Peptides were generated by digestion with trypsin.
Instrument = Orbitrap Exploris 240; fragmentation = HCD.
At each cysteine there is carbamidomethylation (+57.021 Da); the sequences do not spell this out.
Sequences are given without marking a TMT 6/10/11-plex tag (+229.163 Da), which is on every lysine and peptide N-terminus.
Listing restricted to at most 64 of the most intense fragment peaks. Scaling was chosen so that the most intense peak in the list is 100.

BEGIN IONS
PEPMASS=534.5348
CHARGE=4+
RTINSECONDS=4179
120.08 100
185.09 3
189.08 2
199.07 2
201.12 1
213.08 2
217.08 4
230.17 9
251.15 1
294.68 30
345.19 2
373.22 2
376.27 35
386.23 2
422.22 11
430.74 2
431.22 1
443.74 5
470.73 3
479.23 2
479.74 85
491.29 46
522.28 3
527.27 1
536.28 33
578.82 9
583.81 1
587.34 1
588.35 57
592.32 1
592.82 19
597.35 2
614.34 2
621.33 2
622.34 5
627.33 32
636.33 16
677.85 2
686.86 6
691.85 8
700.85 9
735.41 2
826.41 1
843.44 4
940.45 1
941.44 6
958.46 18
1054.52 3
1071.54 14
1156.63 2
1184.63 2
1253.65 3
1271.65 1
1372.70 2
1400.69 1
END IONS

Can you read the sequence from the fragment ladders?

Precursor m/z 534.5348, charge 4+, neutral mass 2134.110 Da.

y series, read from the C-terminus, starting from water plus a proton (19.018):
y1 376.27: +357.25 = K(+229.16)
y2 491.29: +115.02 = D
y3 588.35: +97.06 = P
y4 735.41: +147.06 = F
The whole peptide (MH+) lies 1399.71 above the last y ion, matching a gap, left open

Starting from a proton (1.007), the b series reads from the N-terminus:
b1 345.19: +344.18 = D with the terminal +229.16
b? 843.44: +498.25 = a gap, left open
b? 958.46: +115.02 = D
b? 1071.54: +113.08 = L/I
b? 1184.63: +113.09 = L/I
b? 1271.65: +87.02 = S
b? 1400.69: +129.04 = E

Sequence with mass gaps: D[498.25 Da]DLLSEFPDK. L is written for L/I.

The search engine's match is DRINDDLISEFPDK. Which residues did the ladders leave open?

Gap 498.25 -> RIND (498.255)
Total: 2134.131 Da calculated, 2134.110 Da from the precursor.

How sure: confident, 99%
Identified fragments: y1 = 376.27 | y2 = 491.29 | y3 = 588.35 | y3++ = 294.68 | y4 = 735.41 | b1 = 345.19 | b2++ = 251.15 | b5 = 843.44 | b5++ = 422.22 | b6 = 958.46 | b6++ = 479.74 | b7 = 1071.54 | b7++ = 536.28 | b8 = 1184.63 | b8++ = 592.82 | b9 = 1271.65 | b9++ = 636.33 | b10 = 1400.69 | b10++ = 700.85 | b3-NH3 = 597.35 | b5-NH3 = 826.41 | b6-H2O = 940.45 | b6-NH3 = 941.44 | b6-H2O++ = 470.73 | b7-NH3 = 1054.52 | b7-H2O++ = 527.27 | b8-H2O++ = 583.81 | b9-H2O = 1253.65 | b9-H2O++ = 627.33 | b10-H2O++ = 691.85 | a8 = 1156.63 | a10 = 1372.70 | int(PD-CO) = 185.09 | int(SE-CO) = 189.08 | int(SE-H2O) = 199.07 | int(IS) = 201.12 | int(PD) = 213.08 | int(SE) = 217.08 | Imm-F = 120.08 | cleaved tag = 230.17